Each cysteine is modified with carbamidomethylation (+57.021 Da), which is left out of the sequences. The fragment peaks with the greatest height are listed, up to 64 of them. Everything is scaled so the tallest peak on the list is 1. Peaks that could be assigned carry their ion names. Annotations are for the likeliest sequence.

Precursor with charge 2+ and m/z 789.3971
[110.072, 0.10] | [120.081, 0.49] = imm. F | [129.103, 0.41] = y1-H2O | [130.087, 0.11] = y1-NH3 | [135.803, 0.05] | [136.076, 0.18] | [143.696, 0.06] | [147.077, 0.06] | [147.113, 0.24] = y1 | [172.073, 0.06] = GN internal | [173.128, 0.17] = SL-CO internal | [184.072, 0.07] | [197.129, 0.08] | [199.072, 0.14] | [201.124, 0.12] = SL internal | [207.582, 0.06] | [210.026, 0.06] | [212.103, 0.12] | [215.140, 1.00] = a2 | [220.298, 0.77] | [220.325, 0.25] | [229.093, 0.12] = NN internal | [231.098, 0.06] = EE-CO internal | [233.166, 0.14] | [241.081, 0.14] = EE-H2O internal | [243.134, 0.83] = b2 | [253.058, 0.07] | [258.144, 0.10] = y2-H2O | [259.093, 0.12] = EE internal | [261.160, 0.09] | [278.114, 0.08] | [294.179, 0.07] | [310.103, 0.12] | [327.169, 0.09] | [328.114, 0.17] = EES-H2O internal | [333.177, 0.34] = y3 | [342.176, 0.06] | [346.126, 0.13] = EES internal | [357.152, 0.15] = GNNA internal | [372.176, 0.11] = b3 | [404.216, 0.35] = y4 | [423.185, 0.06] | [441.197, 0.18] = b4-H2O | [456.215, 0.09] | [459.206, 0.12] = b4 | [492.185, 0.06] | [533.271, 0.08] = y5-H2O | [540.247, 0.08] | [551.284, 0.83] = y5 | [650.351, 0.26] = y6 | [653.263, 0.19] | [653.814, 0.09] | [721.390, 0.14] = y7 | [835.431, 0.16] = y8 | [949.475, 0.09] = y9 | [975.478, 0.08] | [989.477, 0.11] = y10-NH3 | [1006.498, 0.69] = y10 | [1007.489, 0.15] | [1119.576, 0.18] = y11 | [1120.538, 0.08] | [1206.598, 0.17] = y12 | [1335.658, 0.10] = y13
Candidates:
1. IEESLGNNAVFAGEK	confident, 99%
Elemental formula: C68H108N18O25
Explained intensity: 70%
Backbone bonds with an ion: 12 of 14
Taxon: Plasmodium falciparum
Precursor neutral mass: 1576.780 Da
Residues whose order the peaks leave open: I1-E2, G13-E14

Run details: Sample species: Plasmodium falciparum 3D7. Recorded for this sample: treatment: Myc-Trap immunoprecipitation; extract: anti-Myc immunoprecipitate eluate. For digestion, trypsin was used. Fragmentation by HCD; spectra measured on Q Exactive HF.